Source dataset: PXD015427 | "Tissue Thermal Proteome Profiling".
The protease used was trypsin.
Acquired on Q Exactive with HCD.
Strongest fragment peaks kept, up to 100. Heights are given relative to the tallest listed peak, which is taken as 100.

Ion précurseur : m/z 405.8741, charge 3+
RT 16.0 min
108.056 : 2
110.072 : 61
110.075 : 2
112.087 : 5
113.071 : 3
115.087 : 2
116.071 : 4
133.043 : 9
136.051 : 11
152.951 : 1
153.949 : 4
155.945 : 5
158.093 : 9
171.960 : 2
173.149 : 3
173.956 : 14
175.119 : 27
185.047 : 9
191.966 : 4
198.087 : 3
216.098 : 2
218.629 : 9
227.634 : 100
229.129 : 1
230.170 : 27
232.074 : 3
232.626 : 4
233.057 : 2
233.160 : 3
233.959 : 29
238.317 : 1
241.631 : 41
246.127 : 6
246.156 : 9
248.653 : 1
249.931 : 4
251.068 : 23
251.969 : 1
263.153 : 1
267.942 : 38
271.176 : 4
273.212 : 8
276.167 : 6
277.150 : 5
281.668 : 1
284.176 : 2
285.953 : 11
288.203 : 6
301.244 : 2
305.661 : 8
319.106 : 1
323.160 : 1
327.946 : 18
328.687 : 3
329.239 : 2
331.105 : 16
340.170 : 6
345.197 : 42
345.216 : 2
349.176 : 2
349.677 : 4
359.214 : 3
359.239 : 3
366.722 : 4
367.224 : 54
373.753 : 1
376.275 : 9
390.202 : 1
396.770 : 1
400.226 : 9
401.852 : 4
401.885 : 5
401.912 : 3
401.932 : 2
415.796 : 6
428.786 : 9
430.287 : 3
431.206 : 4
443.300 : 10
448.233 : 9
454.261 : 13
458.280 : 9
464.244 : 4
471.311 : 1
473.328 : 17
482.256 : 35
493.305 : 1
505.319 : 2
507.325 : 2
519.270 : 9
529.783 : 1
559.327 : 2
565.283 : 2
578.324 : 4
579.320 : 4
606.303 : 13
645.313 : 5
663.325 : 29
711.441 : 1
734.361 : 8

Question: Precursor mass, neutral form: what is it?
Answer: 1214.600 Da, from (m/z − 1.00728) × 3.

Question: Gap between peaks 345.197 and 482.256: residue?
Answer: The gap equals 137.059 and corresponds to histidine (H), which has a residue mass of 137.059.

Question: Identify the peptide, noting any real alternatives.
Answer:
  [TMT6plex]-DHAGSAC[Carbamidomethyl]LR - 0.99

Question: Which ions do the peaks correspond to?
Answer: 110.072 -> imm H, 112.087 -> imm R-NH3, 133.043 -> imm C(cam), 158.093 -> y1-NH3, 175.119 -> y1, 198.087 -> AGS-H2O internal, 216.098 -> AGS internal, 230.170 -> tag ion, 232.626 -> b2-H2O 2+, 241.631 -> b2 2+, 271.176 -> y2-NH3, 277.150 -> b3 2+, 288.203 -> y2, 305.661 -> b4 2+, 319.106 -> SAC[Carbamidomethyl] internal, 323.160 -> y6-H2O 2+, 340.170 -> b5-H2O 2+, 345.197 -> b1, 349.176 -> b5 2+, 431.206 -> y3-NH3, 448.233 -> y3, 454.261 -> a2, 464.244 -> b2-H2O, 482.256 -> b2, 519.270 -> y4, 606.303 -> y5, 645.313 -> y6-H2O, 663.325 -> y6, 734.361 -> y7

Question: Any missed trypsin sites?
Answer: No site was missed.

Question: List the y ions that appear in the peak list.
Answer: y1, y2, y3, y4, y5, y6 and y7.

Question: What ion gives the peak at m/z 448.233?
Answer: The ion y3 gives the peak at m/z 448.233; it corresponds to the last 3 residues (CLR), charge 1+.